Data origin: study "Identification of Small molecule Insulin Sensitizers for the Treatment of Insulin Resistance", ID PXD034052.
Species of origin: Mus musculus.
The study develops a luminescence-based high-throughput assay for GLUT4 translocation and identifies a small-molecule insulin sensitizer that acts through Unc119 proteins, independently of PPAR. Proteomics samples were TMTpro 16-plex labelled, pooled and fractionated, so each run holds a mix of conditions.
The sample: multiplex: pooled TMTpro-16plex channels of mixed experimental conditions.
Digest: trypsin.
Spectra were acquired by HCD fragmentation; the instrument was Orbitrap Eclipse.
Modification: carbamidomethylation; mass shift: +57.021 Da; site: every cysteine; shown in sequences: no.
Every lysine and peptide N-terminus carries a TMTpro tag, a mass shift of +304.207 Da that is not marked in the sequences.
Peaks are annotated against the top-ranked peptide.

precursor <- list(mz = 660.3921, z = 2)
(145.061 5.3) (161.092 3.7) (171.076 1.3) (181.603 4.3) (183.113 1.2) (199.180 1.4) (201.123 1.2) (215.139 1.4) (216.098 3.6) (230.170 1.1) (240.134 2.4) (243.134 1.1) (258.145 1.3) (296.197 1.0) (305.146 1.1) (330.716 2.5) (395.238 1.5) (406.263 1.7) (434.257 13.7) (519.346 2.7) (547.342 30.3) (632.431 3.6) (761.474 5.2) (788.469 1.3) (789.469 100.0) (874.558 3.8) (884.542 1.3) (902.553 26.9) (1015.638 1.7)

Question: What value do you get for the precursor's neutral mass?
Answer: By the relation M = (m/z − 1.00728) × 2, M is 1318.770 Da.

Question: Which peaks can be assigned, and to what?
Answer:
145.06  int. SG
161.09  y2
183.11  int. IS-H2O
201.12  int. IS
215.14  int. IE-CO
216.10  int. SGA
240.13  int. ISG-H2O
243.13  int. IE
258.15  int. ISG
305.15  y4
406.26  a1
434.26  b1
519.35  a2
547.34  b2
632.43  a3
761.47  a4
789.47  b4
874.56  a5
884.54  b5-H2O
902.55  b5
1015.64  b6

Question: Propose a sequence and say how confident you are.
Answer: ELIEIISGAA - 99%

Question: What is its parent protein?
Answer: ATP synthase F(1) complex subunit gamma, mitochondrial (Atp5f1c, Q91VR2), residues 286 to 295; the same sequence is also encoded elsewhere (other genes: 1).

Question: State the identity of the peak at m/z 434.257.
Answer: Identity of m/z 434.257: b1 - the first residue (E), charge 1+.

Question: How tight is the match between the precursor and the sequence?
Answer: From the calculated m/z, 660.3907, an error of +2.1 ppm follows.